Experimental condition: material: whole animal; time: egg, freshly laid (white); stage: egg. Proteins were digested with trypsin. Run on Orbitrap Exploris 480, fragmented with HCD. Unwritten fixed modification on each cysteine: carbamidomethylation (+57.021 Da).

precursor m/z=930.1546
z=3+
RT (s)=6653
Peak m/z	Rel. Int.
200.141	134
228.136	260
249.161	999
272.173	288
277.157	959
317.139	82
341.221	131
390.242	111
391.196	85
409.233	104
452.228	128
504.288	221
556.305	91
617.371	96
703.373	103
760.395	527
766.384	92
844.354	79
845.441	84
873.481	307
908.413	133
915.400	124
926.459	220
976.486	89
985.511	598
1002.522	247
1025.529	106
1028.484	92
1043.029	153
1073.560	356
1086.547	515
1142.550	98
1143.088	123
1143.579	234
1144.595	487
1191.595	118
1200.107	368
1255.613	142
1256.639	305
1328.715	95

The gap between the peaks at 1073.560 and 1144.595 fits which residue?
The gap equals 71.035 and corresponds to alanine (A), which has a residue mass of 71.037.

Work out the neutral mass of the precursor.
The m/z less the proton mass (1.00728), all multiplied by 3, is 2787.442 Da.

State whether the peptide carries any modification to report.
Yes (deamidation on N7).

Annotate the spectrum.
{"int. IN-CO": 200.141, "int. IN": 228.136, "a2": 249.161, "y2": 272.173, "b2": 277.157, "int. LIN": 341.221, "b3": 390.242, "y3": 409.233, "b4": 504.288, "y4": 556.305, "b5": 617.371, "y5": 703.373, "y6": 760.395, "b13++": 766.384, "y7": 873.481, "y17++": 985.511, "y8": 1002.522, "y18++": 1043.029, "y9": 1073.560, "y19++": 1086.547, "y20++": 1143.088, "y10": 1144.595, "y21-NH3++": 1191.595, "y21++": 1200.107, "y22++": 1256.639, "y12": 1328.715}

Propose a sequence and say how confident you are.
YLINISN[+0.9840]NRNQEAIAAEIGFFHPR 85%

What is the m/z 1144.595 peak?
m/z 1144.595, ion y10, the last 10 residues (AAEIGFFHPR), charge 1+.

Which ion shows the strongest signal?
For m/z 249.161, the assignment is a2: the first 2 residues (YL), charge 1+, minus CO.

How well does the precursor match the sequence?
Theory gives m/z 930.1437; the error is then +11.7 ppm.